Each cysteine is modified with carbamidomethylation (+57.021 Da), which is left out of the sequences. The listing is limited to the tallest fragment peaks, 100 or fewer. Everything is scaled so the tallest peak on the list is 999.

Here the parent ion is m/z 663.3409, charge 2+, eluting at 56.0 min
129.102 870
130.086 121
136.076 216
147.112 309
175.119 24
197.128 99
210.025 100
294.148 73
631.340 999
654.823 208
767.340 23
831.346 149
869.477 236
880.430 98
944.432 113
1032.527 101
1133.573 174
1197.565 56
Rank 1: KGPVIASTDYM[+15.9949]K
Confidence: confident
Alternative assignments: none in contention
Modifications: oxidation on M11; Chemical formula: C58H96N14O19S; Monoisotopic mass: 1324.6697 Da; Mass error: -1.8 ppm; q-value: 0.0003; Protein: Pyruvate dehydrogenase E1 component (aceE, Q88QZ5); Protein positions: 789-800; Organism: Pseudomonas putida; Precursor neutral mass: 1324.667 Da; Order not shown by the fragments: G2-V4, A6-D9
Ions assigned: 631.340 = precursor-CH4SO++; 129.102 = y_1-H2O; 147.112 = y_1; 869.477 = b_9; 136.076 = imm(Y); 654.823 = precursor-NH3++; 1133.573 = y_11-CH4SO; 831.346 = y_7; 130.086 = y_1-NH3; 944.432 = y_8; 1032.527 = b_10; 880.430 = y_8-CH4SO; 294.148 = y_2; 1197.565 = y_11

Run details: The sample derives from Pseudomonas putida KT2440. Cells grown in M9 glucose + casamino acids to mid-log (OD580 ~1.0); whole-cell proteome trypsin digested; label-free LC-MS/MS on Agilent 1200 nanoLC with LTQ Orbitrap XL; MaxQuant/Perseus quantification. Conditions of this sample: strain: PaW85 (KT2440 isogenic); material: whole cells; genotype: truA deletion; medium: M9 glucose + casamino acids; time: mid-log phase. Protease for the digest: trypsin. MS used: LTQ Orbitrap XL.